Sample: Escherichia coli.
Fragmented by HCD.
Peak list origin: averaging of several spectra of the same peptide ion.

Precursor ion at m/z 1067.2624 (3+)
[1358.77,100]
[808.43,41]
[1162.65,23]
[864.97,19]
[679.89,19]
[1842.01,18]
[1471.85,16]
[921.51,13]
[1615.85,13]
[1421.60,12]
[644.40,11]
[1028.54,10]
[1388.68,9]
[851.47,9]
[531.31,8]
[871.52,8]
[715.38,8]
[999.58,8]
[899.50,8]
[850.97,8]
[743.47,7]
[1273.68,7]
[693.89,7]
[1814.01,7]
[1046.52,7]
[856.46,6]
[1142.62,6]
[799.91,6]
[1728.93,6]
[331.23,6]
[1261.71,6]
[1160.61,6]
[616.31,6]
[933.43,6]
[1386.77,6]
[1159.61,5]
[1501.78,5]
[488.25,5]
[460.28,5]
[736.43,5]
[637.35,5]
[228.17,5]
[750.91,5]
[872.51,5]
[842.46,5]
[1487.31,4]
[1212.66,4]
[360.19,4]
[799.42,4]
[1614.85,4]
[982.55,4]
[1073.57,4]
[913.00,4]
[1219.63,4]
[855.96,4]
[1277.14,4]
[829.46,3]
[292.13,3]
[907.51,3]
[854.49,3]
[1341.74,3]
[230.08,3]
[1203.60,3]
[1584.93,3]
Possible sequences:
- VKGEQFDRLSLLNDILPVYQQVLAELAK, probability 99%
Modified residues: none | Elemental formula: C146H239N37O43 | Bond coverage: 17 of 27
Interpreted peaks: y12 1358.77; b14²⁺ 808.43; y10 1162.65; b15²⁺ 864.97; y12²⁺ 679.89; b16 1842.01; y13 1471.85; b16²⁺ 921.51; b14 1615.85; y6 644.40; y5 531.31; y8 871.52; internal PVYQQV 715.38; y9 999.58; b11 1273.68; b12²⁺ 693.89; y16 1814.01; b15-NH3²⁺ 856.46; b14-NH3²⁺ 799.91; b15 1728.93; y3 331.23; y11 1261.71; b10 1160.61; internal PVYQQ 616.31; b12 1386.77; internal PVYQ 488.25; y4 460.28; y13²⁺ 736.43; b11²⁺ 637.35; b2 228.17; b13²⁺ 750.91; y8 iso1 872.51; internal PVY 360.19; b14-H2O²⁺ 799.42; y9-NH3 982.55; b9 1073.57; b16-NH3²⁺ 913.00; b15-H2O²⁺ 855.96; internal YQ 292.13; y16²⁺ 907.51; y8-NH3 854.49; y12-NH3 1341.74; internal ND 230.08; y14 1584.93